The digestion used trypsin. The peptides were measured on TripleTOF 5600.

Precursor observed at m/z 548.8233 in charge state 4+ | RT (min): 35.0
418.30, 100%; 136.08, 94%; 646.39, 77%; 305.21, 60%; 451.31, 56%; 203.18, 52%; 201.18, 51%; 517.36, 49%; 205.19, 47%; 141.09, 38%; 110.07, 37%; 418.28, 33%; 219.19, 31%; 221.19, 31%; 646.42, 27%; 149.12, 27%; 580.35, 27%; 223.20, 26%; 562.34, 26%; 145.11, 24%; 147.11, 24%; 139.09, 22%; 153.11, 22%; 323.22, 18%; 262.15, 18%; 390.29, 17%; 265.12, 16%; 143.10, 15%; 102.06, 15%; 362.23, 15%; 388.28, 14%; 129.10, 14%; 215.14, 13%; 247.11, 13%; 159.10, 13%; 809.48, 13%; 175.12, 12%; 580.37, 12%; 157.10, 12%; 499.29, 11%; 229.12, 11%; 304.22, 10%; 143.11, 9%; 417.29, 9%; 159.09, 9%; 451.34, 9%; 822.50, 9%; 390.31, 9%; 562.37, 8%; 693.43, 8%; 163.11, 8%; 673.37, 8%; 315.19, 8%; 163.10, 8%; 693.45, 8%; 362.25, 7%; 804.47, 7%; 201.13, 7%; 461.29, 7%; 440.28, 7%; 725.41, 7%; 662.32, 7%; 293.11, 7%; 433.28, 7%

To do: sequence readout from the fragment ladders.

The uncharged mass of the precursor at m/z 548.8233 (4+) is 2191.264 Da.

Reading the y ions from the C-terminus, with water plus a proton (19.018) as the start:
y1 451.31: +432.29 = K(+304.21)
y2 580.35: +129.04 = E
y3 693.45: +113.10 = L/I
y4 822.50: +129.05 = E
What remains between the final y ion and the whole peptide (MH+)? 1369.77 = a stretch that the mass alone does not identify

The b series is read from the N-terminus and starts from a proton (1.007):
b1 418.30: +417.29 = L/I with the terminal +304.21
b2 517.36: +99.06 = V
b3 646.42: +129.06 = E
b4 809.48: +163.06 = Y

From b 809.48, y 822.50 and the neutral mass: 561.30 = a stretch that the mass alone does not identify

These steps get as far as (+304.21)-LVEY<561.30>ELEK(+304.21), leaving the gaps open. L is written for L/I.

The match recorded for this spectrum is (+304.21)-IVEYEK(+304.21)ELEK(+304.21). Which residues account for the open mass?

Gap 561.30 -> EK(+304.21) (561.343)
Peptide mass: 2191.287 Da (calculated).

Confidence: 99%
Matched peaks: 102.06 [immonium E]; 136.08 [immonium Y]; 418.30 [b1]; 451.31 [y1]; 517.36 [b2]; 562.34 [y2-H2O]; 580.35 [y2]; 646.42 [b3]; 693.45 [y3]; 804.47 [y4-H2O]; 809.48 [b4]; 822.50 [y4]